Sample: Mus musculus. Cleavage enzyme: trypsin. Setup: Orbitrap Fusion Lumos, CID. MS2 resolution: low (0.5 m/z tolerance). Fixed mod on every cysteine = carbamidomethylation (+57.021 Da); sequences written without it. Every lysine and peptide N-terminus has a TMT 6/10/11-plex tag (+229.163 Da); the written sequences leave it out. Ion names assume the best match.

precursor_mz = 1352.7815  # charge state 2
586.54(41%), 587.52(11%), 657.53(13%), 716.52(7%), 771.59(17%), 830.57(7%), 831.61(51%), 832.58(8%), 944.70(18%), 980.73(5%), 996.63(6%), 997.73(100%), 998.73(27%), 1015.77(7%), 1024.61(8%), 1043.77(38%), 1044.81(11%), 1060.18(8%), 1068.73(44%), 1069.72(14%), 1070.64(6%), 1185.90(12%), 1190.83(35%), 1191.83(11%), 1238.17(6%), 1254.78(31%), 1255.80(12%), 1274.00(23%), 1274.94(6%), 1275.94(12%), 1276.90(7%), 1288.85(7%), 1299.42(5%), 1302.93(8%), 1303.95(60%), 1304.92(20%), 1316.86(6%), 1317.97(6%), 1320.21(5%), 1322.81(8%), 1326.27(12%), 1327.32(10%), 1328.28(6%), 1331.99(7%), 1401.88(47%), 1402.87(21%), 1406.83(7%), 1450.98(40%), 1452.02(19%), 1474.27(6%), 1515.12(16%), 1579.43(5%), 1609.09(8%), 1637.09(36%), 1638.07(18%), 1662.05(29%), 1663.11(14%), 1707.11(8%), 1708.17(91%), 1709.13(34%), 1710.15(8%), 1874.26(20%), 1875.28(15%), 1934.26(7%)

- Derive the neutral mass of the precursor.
  A neutral mass of 2703.548 Da follows from (m/z − 1.00728) × 2.

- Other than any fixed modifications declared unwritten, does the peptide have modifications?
  No, none.

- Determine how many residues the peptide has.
  Residues: 17.

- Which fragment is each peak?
  y(3): 586.54
b(1): 587.52
y(4): 657.53
b(2): 716.52
y(5): 771.59
b(3): 831.61
b(3) M+1: 832.58
b(4): 944.70
y(7)-NH3: 980.73
y(7): 997.73
y(7) M+1: 998.73
a(5): 1015.77
b(5): 1043.77
b(5) M+1: 1044.81
y(8): 1068.73
y(8) M+1: 1069.72
b(6): 1190.83
b(6) M+1: 1191.83
y(9): 1254.78
y(9) M+1: 1255.80
a(7): 1275.94
b(7): 1303.95
b(7) M+1: 1304.92
y(10): 1401.88
y(10) M+1: 1402.87
b(8): 1450.98
b(8) M+1: 1452.02
y(11): 1515.12
a(9): 1609.09
b(9): 1637.09
b(9) M+1: 1638.07
y(12): 1662.05
y(12) M+1: 1663.11
b(10): 1708.17
b(10) M+1: 1709.13
y(14): 1874.26
y(14) M+1: 1875.28
b(12): 1934.26

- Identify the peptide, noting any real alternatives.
  KEDLVFIFWAPENAPLK (0.99)

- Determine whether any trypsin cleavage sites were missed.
  The peptide has 1, after K1.

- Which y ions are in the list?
  y3, y4, y5, y7, y8, y9, y10, y11, y12 and y14.